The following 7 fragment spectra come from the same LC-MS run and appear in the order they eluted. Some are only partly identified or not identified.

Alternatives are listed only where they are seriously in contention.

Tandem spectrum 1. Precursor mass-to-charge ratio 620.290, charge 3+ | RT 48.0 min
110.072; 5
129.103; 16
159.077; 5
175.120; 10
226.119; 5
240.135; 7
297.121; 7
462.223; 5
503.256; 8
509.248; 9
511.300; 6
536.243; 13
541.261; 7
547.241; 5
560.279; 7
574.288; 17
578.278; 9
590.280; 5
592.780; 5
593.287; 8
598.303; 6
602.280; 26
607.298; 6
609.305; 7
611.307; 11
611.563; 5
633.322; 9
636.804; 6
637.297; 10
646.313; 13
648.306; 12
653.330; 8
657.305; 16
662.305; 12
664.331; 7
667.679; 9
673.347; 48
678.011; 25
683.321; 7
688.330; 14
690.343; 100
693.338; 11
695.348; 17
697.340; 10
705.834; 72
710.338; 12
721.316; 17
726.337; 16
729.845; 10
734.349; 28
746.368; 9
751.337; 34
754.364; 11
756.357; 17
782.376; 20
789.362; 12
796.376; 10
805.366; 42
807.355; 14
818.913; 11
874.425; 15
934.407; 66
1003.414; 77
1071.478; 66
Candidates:
- TGSTTPELHEDPSTETR as its M+1 isotope (0.99)
Share of listed intensity explained: 41%; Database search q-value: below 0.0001; Residues the ladder does not order: T1-G2, S3-T4, S13-T16
Assignments: 175.120 y1 +R, 593.287 y5, 690.343 y6 +P, 805.366 y7 +D, 934.407 y8 +E, 1071.478 y9 +H, 536.243 y9(2+), 592.780 y10(2+) +L, 657.305 y11(2+) +E, 705.834 y12(2+) +P, 756.357 y13(2+) +T, 159.077 b2 +TG, 648.306 y11-18(2+), 721.316 PELHED internal, 110.072 imm H

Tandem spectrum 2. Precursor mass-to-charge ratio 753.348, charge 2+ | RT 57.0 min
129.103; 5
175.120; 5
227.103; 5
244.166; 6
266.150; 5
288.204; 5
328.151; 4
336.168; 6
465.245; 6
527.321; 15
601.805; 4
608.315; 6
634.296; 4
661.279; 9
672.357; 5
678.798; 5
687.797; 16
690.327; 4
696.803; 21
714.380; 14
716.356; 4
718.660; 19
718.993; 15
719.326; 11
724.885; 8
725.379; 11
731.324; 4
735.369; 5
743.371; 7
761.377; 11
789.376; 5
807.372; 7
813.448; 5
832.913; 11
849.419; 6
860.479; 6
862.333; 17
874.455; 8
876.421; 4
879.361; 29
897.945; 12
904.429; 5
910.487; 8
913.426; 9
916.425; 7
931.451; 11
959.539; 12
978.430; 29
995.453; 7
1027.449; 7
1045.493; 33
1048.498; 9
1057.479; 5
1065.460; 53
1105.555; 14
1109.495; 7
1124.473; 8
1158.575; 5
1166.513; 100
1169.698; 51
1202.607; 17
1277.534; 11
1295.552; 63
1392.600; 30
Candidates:
- IPETSVW(diox)NENER (0.90)
Share of listed intensity explained: 45%; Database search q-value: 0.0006; Residues the ladder does not order: W7-E11
Assignments: 175.120 y1 +R, 879.361 y6, 978.430 y7 +V, 1065.460 y8 +S, 1166.513 y9 +T, 1295.552 y10 +E, 1392.600 y11 +P, 696.803 y11(2+), 862.333 y6-17, 1277.534 y10-18, 687.797 y11-18(2+), 227.103 PE internal, 328.151 PET internal

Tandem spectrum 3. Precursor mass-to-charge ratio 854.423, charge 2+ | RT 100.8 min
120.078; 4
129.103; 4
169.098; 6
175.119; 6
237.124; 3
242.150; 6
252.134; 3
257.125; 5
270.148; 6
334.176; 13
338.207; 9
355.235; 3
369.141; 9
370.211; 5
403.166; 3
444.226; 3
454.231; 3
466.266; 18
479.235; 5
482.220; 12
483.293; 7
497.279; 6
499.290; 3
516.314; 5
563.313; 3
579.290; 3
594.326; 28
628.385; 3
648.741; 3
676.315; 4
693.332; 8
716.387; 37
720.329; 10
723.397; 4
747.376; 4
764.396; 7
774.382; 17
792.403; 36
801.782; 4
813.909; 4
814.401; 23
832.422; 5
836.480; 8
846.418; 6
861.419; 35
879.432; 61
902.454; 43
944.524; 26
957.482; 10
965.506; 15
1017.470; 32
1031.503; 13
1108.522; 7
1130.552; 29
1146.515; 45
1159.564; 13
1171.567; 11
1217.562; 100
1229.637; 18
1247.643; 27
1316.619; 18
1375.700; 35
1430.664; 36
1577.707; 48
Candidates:
- KFNVAEDADGNALWR as its M+2 isotope (0.99)
Share of listed intensity explained: 37%; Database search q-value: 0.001; Residues the ladder does not order: A8-D9, G10-W14
Assignments: 175.119 y1 +R, 716.387 y6, 902.454 y8 +AD, 1017.470 y9 +D, 1146.515 y10 +E, 1217.562 y11 +A, 1316.619 y12 +V, 1430.664 y13 +N, 1577.707 y14 +F, 120.078 imm F

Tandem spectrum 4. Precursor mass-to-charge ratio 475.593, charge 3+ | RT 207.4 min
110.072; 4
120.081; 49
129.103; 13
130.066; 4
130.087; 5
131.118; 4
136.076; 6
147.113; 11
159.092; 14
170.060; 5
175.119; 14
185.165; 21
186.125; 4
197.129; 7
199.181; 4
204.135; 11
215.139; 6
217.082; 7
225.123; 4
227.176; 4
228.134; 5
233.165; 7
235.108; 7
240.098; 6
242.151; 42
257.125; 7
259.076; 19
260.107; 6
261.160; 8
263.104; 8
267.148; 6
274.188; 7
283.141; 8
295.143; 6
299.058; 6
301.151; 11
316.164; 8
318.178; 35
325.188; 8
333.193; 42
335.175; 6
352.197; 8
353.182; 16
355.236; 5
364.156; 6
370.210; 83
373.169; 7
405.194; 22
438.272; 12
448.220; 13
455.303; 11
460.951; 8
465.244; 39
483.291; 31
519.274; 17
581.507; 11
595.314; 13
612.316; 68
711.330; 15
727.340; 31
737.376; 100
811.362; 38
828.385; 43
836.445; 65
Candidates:
- IQQLITDFFNGK as its M+1 isotope (0.99)
Share of listed intensity explained: 57%; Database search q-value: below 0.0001; Residues the ladder does not order: I1-Q2
Assignments: 147.113 y1 +K, 204.135 y2 +G, 318.178 y3 +N, 465.244 y4 +F, 612.316 y5 +F, 727.340 y6 +D, 828.385 y7 +T, 242.151 b2 +IQ, 370.210 b3 +Q, 483.291 b4 +L, 129.103 y1-18, 130.087 y1-17, 186.125 y2-18, 301.151 y3-17, 448.220 y4-17, 811.362 y7-17, 519.274 y9-17(2+), 225.123 b2-17, 352.197 b3-18, 353.182 b3-17, 197.129 IT-18 internal, 199.181 LI-28 internal, 215.139 IT internal, 217.082 TD internal, 227.176 LI internal, 235.108 DF-28 internal, 257.125 QQ internal, 263.104 DF internal, 267.148 FF-28 internal, 295.143 FF internal, 355.236 QLI internal, 120.081 imm F

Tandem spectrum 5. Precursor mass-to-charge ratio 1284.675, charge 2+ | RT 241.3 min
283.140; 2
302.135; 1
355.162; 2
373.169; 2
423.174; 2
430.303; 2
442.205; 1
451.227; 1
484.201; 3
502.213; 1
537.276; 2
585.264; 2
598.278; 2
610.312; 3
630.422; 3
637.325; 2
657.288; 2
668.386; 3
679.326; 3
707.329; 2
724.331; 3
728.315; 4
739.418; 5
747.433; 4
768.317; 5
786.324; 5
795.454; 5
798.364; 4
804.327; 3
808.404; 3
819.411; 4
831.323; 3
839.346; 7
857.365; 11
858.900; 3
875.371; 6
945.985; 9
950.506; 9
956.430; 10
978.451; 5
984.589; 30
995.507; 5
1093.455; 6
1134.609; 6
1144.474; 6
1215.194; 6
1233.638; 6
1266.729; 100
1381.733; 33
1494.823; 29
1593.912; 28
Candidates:
- ETAAESNTAVVIDPNAPAWSIIAVK as its M+1 isotope (0.99)
Share of listed intensity explained: 69%; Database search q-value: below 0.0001; Residues the ladder does not order: E1-A3, S6-T8, P14-A16, P17-W19, S20-I21, I22-K25
Assignments: 430.303 y4, 630.422 y6 +SI, 984.589 y9 +PAW, 1266.729 y12 +PNA, 1381.733 y13 +D, 1494.823 y14 +I, 1593.912 y15 +V, 302.135 b3 +ETA, 373.169 b4 +A, 502.213 b5 +E, 804.327 b8 +SNT, 875.371 b9 +A, 739.418 y14-17(2+), 355.162 b4-18, 484.201 b5-18, 786.324 b8-18, 857.365 b9-18, 956.430 b10-18, 283.140 PNA internal, 442.205 PAWS internal, 451.227 PNAPA internal

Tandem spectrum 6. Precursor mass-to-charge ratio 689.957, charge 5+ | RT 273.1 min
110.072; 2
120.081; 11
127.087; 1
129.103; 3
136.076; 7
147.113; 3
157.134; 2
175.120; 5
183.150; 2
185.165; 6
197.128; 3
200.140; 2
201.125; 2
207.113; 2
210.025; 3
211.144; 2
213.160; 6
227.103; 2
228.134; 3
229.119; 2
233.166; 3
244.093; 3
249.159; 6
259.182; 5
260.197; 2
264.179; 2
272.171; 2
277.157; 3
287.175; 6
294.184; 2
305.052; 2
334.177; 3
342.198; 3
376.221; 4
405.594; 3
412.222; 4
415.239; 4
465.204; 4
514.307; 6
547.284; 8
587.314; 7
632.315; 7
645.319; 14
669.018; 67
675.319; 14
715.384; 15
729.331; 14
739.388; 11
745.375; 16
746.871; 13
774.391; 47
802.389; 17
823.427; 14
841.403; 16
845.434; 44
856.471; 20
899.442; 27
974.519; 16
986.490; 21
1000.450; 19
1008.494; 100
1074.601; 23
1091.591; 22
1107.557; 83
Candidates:
- VLYLGAAN(deam)GTTVSHVSDIVGPEGVVYAVEFSHR as its M+1 isotope (0.80)
- VLYLGAANGTTVSHVSDIVGPEGVVYAVEFSHR as its M+2 isotope (0.05)
The 1 Da shift has two readings: isotope or deamidation.
Assignments (top candidate): 175.120 y1 +R, 675.319 y5, 774.391 y6 +V, 845.434 y7 +A, 1008.494 y8 +Y, 1107.557 y9 +V, 632.315 y11(2+) +GV, 745.375 y13(2+) +PE, 823.427 y15(2+) +VG, 213.160 b2 +VL, 376.221 b3 +Y, 185.165 a2, 201.125 TV internal, 227.103 PE internal, 229.119 DI internal, 244.093 AN(deam)G internal, 249.159 LY-28 internal, 277.157 LY internal, 334.177 YLG internal, 110.072 imm H, 120.081 imm F, 136.076 imm Y

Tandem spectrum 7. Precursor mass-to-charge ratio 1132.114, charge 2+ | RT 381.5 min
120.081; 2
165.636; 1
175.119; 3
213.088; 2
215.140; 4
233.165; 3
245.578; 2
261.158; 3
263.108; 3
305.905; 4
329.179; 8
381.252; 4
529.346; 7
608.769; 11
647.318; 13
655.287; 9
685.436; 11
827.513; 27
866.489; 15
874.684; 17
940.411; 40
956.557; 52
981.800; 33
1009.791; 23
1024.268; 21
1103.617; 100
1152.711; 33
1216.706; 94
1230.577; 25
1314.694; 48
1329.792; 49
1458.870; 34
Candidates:
- LFSVDDQQLLFEAAGVLLGAR as its M+1 isotope (0.90)
Share of listed intensity explained: 50%; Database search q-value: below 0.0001; Residues the ladder does not order: L1-F2, S3-Q8, G15-V16, L17-A20
Assignments: 175.119 y1 +R, 529.346 y5, 685.436 y7 +GV, 827.513 y9 +AA, 956.557 y10 +E, 1103.617 y11 +F, 1216.706 y12 +L, 1329.792 y13 +L, 261.158 b2 +LF, 233.165 a2, 120.081 imm F

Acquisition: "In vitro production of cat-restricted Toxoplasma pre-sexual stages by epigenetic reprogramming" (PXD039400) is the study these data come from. Organisms in this study: Homo sapiens and Toxoplasma gondii RH. Recorded for this sample: strain: RH AP2XII-1 mAID / AP2XI-2 mAID; material: infected human foreskin fibroblast cells; genotype: AP2XII-1 and AP2XI-2 conditional double knockdown (auxin-inducible degron); treatment: indole-3-acetic acid (AP2 depletion); time: 48 h; medium: DMEM with 10% fetal bovine serum. Protease for the digest: trypsin. The peptides were measured on Q Exactive HF.